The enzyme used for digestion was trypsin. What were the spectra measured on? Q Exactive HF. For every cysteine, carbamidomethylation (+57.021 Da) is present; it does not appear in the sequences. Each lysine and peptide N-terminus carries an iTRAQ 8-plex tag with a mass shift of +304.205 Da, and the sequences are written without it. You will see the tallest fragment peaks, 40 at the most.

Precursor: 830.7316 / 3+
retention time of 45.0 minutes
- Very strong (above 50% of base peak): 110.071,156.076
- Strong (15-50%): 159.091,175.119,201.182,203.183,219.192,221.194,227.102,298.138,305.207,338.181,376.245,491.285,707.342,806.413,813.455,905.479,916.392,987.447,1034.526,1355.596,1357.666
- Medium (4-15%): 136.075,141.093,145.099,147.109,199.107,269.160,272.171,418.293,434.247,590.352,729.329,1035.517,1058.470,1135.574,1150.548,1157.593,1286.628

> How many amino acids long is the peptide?
20 residues long.

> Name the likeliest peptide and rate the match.
EESGVVETPEAAAGYWGDYR
Chance of being right: 0.99

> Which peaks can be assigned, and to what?
imm Y at 136.08; imm W at 159.09; y1 at 175.12; int(PEA) at 298.14; y2 at 338.18; b1 at 434.25; b4 at 707.34; b5 at 806.41; b6 at 905.48; y7 at 916.39; y8 at 987.45; b7 at 1034.53; y9 at 1058.47; b8 at 1135.57; y12 at 1355.60

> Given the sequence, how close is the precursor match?
Calculation gives m/z 830.7291, hence an error of +3.1 ppm.

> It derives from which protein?
Sphingomyelin phosphodiesterase B (C7M84_008974, A0A3R7QMX9), residues 32 to 51.